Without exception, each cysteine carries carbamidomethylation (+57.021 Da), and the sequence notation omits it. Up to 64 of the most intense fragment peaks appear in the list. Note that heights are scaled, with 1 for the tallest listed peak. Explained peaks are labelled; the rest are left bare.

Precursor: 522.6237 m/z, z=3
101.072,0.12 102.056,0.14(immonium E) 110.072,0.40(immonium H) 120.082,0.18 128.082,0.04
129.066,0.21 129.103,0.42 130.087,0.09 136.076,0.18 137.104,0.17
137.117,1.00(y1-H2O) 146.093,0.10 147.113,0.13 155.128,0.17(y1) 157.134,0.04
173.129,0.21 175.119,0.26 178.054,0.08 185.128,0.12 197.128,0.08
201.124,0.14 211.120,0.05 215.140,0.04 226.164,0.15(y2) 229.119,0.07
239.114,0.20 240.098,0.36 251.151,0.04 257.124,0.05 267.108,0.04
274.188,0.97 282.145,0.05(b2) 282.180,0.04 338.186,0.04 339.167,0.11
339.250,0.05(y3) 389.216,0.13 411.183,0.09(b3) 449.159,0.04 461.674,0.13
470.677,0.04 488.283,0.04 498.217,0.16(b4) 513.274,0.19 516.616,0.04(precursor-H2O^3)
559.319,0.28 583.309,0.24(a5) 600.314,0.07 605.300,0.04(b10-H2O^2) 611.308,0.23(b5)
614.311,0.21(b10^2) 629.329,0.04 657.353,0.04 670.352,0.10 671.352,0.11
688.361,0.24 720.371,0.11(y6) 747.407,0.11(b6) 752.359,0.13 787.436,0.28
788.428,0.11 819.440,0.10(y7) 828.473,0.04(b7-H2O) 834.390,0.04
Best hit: R[+10.0083]DESLK[+8.0142]VDEHLAK[+8.0142], 0.99
Modifications: a heavy SILAC label on R1, a heavy SILAC label on K6 and a heavy SILAC label on K13
Chemical formula: C47[13C]18H110N12[15N]8O23
Calculated mass: 1564.8419 Da
Intensity explained: 34%
Bonds covered: 9 of 12
Residues the ladder does not order: R1-D2, D8-H10

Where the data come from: SILAC-labeled Huh7.5 cells, biotin labeling, streptavidin pull-down of mixed light/heavy lysates, SDS-PAGE and in-gel trypsin digestion; nanoAcquity C18 60 min gradient, Q Exactive DDA top15 HCD. Conditions of this sample: organism: Homo sapiens; hepatitis C virus; strain: Huh7.5; material: cell lysate streptavidin pull-down; extract: biotinylated proteins, streptavidin enrichment, in-gel trypsin digest. Digested with trypsin. Run on Q Exactive, fragmented with HCD.